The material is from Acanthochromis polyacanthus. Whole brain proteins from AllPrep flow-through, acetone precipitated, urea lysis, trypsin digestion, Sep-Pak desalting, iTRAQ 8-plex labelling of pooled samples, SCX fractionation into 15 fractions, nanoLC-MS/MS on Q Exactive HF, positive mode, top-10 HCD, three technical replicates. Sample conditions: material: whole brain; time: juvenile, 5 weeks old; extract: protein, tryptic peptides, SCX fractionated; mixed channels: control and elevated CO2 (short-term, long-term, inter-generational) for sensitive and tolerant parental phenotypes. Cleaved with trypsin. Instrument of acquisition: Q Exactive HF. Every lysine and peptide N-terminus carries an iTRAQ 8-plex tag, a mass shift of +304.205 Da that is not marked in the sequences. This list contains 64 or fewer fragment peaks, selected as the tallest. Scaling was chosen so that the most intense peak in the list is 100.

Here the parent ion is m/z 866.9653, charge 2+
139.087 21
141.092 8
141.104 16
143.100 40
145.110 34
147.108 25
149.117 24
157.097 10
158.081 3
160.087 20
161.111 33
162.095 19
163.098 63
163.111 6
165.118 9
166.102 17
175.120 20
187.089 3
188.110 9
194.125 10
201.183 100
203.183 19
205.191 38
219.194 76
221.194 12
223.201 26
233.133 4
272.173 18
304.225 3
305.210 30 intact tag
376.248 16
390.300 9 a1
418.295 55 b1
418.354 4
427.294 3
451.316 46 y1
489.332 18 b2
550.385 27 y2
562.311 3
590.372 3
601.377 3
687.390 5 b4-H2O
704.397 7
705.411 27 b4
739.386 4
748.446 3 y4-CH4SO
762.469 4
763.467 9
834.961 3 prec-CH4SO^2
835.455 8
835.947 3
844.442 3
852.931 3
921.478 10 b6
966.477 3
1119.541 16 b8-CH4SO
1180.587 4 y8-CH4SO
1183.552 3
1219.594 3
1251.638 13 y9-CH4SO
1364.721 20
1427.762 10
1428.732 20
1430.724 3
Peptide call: LATDTDM[+15.9949]DVK
How sure: 99%
Modifications: oxidation on M7 | Calculated mass: 1731.9174 Da | Explained intensity: 24% | Cleavages seen: 6 of 9 | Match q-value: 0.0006 | Precursor neutral mass: 1731.916 Da